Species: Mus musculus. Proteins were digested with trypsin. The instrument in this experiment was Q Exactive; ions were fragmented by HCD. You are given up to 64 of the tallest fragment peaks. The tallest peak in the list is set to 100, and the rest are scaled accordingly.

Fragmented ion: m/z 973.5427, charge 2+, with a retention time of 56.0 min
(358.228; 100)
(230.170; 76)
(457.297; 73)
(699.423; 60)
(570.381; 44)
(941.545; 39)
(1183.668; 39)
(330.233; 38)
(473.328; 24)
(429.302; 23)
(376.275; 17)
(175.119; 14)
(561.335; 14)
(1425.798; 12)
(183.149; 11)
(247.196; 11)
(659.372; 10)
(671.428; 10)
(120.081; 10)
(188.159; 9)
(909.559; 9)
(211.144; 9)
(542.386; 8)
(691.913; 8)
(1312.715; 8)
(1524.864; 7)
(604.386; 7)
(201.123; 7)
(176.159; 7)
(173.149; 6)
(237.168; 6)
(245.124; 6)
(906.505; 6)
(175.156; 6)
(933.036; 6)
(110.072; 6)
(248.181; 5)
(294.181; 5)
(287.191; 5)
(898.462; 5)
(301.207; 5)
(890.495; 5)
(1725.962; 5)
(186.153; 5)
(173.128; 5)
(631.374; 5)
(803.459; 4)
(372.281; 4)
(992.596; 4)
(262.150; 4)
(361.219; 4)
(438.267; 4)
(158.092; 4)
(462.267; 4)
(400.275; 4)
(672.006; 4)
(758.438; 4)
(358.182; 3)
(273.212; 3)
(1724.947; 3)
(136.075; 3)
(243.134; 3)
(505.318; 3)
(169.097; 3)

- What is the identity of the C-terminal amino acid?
  R, that is, arginine.

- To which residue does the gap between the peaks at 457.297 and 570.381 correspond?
  The spacing of 113.084 matches leucine or isoleucine (L/I), whose residue mass is 113.084.

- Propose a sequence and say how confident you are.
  {"[+229.1629]-QVLEPLM[+15.9949]SLEVTVSR": "99%"}

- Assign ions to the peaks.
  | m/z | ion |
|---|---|
| 175.119 | y1 |
| 262.150 | y2 |
| 361.219 | y3 |
| 462.267 | y4 |
| 561.335 | y5 |
| 803.459 | y7 |
| 890.495 | y8 |
| 358.228 | b1 |
| 457.297 | b2 |
| 570.381 | b3 |
| 699.423 | b4 |
| 909.559 | b6 |
| 158.092 | y1-NH3 |
| 245.124 | y2-NH3 |
| 1183.668 | y11-CH4SO |
| 1312.715 | y12-CH4SO |
| 1425.798 | y13-CH4SO |
| 1524.864 | y14-CH4SO |
| 992.596 | b7-CH4SO |
| 330.233 | a1 |
| 429.302 | a2 |
| 542.386 | a3 |
| 671.428 | a4 |
| 941.545 | prec-CH4SO^2 |
| 173.128 | internal SL-CO |
| 183.149 | internal PL-CO |
| 201.123 | internal SL |
| 211.144 | internal PL |
| 243.134 | internal LE |
| 358.182 | internal PLM[+15.9949] |
| 230.170 | whole tag |

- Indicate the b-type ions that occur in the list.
  b1, b2, b3, b4 and b6.